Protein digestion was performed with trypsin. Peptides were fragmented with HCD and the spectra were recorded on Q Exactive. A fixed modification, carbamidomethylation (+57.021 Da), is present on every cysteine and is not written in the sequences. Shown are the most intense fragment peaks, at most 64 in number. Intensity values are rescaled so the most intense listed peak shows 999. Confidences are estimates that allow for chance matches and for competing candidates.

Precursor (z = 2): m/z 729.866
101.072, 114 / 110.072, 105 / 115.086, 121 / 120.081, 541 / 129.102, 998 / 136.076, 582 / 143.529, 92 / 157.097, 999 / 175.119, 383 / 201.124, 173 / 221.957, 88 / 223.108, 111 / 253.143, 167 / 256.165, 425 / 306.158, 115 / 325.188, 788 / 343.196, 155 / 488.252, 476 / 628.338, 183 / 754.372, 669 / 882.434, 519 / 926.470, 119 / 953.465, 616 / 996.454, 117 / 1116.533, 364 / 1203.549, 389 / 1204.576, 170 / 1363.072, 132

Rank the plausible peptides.
(+43.01)-IVSYAQGFMLMR
Est. probability: 0.90

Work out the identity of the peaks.
Q immonium = 101.072, F immonium = 120.081, a1+ = 129.102, Y immonium = 136.076, b1+ = 157.097, y1+ = 175.119, b2+ = 256.165, y2+ = 306.158, b3-H2O+ = 325.188, b3+ = 343.196, b4-H2O+ = 488.252, y6+ = 754.372, y7+ = 882.434, y8+ = 953.465, y9+ = 1116.533, y10+ = 1203.549

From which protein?
6-phosphogluconate dehydrogenase, decarboxylating (NEMVEDRAFT_v1g230495, A7SLT6), residues 333 to 344 (shared; other genes: 1).

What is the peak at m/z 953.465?
The peak at m/z 953.465 belongs to y8+, i.e. the last 8 residues (AQGFMLMR), charge 1+.